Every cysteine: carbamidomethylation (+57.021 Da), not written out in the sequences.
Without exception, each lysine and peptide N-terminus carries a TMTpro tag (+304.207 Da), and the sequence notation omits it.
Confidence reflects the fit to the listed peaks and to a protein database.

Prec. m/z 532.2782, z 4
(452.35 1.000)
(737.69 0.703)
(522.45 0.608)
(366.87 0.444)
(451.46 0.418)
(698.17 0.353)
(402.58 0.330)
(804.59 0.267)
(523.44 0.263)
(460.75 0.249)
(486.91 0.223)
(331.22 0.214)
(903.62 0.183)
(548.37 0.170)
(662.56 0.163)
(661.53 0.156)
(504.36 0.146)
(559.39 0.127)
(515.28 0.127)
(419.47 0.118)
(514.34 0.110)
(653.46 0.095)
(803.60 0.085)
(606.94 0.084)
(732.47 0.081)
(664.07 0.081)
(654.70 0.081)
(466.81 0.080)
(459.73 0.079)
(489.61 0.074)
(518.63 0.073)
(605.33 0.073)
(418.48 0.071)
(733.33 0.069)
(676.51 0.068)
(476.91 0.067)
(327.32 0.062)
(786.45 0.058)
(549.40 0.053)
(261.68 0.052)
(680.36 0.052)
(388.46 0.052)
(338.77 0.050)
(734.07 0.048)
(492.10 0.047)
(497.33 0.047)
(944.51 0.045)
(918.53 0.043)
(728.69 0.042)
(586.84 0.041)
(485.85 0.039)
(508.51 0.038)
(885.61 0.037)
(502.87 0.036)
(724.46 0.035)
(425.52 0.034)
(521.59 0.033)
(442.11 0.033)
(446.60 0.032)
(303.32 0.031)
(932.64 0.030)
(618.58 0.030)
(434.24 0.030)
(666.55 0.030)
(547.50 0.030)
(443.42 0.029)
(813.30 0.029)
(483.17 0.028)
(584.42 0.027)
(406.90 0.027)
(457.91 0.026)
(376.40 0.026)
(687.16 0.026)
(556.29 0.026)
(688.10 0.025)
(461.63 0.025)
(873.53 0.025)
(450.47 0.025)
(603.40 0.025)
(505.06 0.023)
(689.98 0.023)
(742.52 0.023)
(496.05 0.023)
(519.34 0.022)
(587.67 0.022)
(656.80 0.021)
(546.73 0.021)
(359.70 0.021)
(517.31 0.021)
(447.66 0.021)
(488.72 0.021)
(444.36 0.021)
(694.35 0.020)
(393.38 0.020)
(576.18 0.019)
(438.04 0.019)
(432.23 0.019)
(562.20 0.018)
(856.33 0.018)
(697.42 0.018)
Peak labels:
y1+	451.46
y2+	522.45
y3+	653.46
y8++	662.56
y9++	698.17
b2+	548.37
b3+	661.53
b4+	732.47
b4++	366.87
b5+	803.60
b6+	918.53
b8++	606.94
b9++	664.07
b10++	737.69
y2-H2O+	504.36
y2+ iso1	523.44
b2+ iso1	549.40
Putative peptide: DQLAADMYNFMAK (firm)
Modified residues: only the fixed ones
Chemical formula: C82[13C]14H150N18[15N]4O27S2
Error: +0.2 ppm
Intensity explained: 41%
Backbone bonds with an ion: 10 of 12
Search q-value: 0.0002
Protein's organism: Homo sapiens
Neutral mass: 2125.084 Da
Order not shown by the fragments: D1-Q2, M7-Y8

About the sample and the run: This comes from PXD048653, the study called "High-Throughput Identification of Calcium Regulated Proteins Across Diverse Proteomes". Sample origin: Homo sapiens. Sample details: strain: HEK293T; material: cell lysate, soluble fraction after heating; treatment: thermal gradient 42-62 °C (PISA). The protease here was trypsin. The spectra come from Orbitrap Eclipse, and fragmentation was by CID. The fragment scans are low resolution (about ±0.5 m/z).